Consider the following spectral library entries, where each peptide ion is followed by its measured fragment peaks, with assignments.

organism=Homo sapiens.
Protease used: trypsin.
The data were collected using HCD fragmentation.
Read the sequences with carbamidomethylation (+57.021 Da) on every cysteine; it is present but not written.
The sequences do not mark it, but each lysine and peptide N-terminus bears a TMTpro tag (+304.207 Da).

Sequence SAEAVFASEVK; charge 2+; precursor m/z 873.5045
110.071 413; 112.087 123; 120.081 202 F immonium; 136.076 200; 175.119 307; 230.172 351; 232.179 122; 233.181 261
305.216 473 intact tag; 392.249 257 b1; 434.258 155; 451.322 999 y1; 463.287 149 b2; 479.191 125; 550.391 344 y2; 564.405 178
592.329 387 b3; 663.365 807 b4; 679.433 134 y3; 760.478 141; 762.433 761 b5; 766.466 290 y4; 824.512 649; 833.518 292
837.500 301 y5; 909.501 458 b6; 980.543 270 b7; 984.568 355 y6; 1084.624 174; 1196.610 255 b9; 1295.678 136 b10; 1486.877 200
1487.875 211; 1491.891 136; 1492.900 167; 1584.857 291; 1585.866 416; 1588.865 163; 1589.863 179; 1590.864 203
Match confidence: 99%

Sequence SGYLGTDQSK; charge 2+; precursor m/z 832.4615
110.255 170; 116.673 175; 174.672 169; 177.828 184; 182.870 170; 227.757 484; 230.171 640; 232.177 176
233.181 518; 304.036 187; 305.216 458 intact tag; 388.289 326; 392.247 330 b1; 416.933 191; 449.268 219 b2; 451.320 999 y1
538.352 589 y2; 559.100 164; 584.337 597 a3; 612.334 897 b3; 644.977 192; 649.379 245 y3-NH3; 666.408 559 y3; 719.396 176
720.266 182; 725.416 663 b4; 781.438 384 y4; 812.740 164; 883.484 405 b6; 939.505 707 y6; 998.515 807 b7; 1052.583 228 y7
1113.538 172; 1126.579 233 b8; 1213.598 198 b9; 1502.777 730; 1503.771 998; 1507.790 463; 1508.798 623; 1553.007 188
Match confidence: 99%

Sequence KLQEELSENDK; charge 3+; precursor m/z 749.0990
110.071 140; 230.171 771; 232.178 143; 233.180 179; 305.215 527 intact tag; 369.262 275 b1++; 388.287 266; 425.805 131 b2++
434.257 159; 451.320 999 y1; 489.832 184 b3++; 554.354 279 b4++; 566.347 295 y2; 604.876 194; 618.875 849 b5++; 661.418 134
675.415 290 b6++; 680.388 440 y3; 718.932 216 b7++; 721.405 195; 737.515 193 b1; 809.430 278 y4; 834.486 172; 896.462 540 y5
898.483 174; 905.523 170; 971.543 135; 976.561 167; 1009.548 301 y6; 1034.567 158; 1042.583 245; 1043.077 385
1045.083 612; 1081.620 151; 1336.791 137; 1337.790 151; 1340.787 205; 1923.015 143; 1931.024 171; 1935.040 305
Match confidence: 99%